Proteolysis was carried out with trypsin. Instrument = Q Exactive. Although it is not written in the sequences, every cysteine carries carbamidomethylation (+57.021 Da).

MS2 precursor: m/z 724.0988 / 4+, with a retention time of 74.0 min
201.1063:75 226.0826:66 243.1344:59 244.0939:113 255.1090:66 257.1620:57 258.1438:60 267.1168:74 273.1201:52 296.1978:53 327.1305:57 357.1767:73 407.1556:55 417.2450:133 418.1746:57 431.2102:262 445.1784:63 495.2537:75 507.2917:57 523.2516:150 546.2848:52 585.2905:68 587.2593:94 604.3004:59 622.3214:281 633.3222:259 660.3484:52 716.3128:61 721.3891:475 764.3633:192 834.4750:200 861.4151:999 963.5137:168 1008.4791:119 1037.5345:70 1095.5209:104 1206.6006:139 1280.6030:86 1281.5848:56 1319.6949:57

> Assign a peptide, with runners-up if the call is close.
DPNPVVVLENELMYGQSFPMSEAAQK (prob. 99%)

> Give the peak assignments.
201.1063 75 n/a
226.0826 66 internal-EN-18
243.1344 59 internal-LE
244.0939 113 internal-EN
255.1090 66 internal-GQS-18
257.1620 57 y2-18
258.1438 60 y2-17
267.1168 74 n/a
273.1201 52 internal-GQS
296.1978 53 internal-PVV
327.1305 57 b3
357.1767 73 internal-LEN
407.1556 55 b4-17
417.2450 133 y4
418.1746 57 n/a
431.2102 262 y8^2
445.1784 63 internal-PMSE
495.2537 75 a5
507.2917 57 internal-PNPVV
523.2516 150 b5
546.2848 52 y5
585.2905 68 n/a
587.2593 94 n/a
604.3004 59 n/a
622.3214 281 b6
633.3222 259 y6
660.3484 52 n/a
716.3128 61 n/a
721.3891 475 b7
764.3633 192 y7
834.4750 200 b8
861.4151 999 y8
963.5137 168 b9
1008.4791 119 y9
1037.5345 70 n/a
1095.5209 104 y10
1206.6006 139 b11
1280.6030 86 y12
1281.5848 56 n/a
1319.6949 57 b12

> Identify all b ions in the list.
b3, b5, b6, b7, b8, b9, b11 and b12.

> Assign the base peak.
The peak at m/z 861.4151 is y8: the last 8 residues (PMSEAAQK), charge 1+.

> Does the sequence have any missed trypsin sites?
Missed cleavages: none.

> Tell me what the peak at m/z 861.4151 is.
That's y8 at m/z 861.4151, in other words the last 8 residues (PMSEAAQK), charge 1+.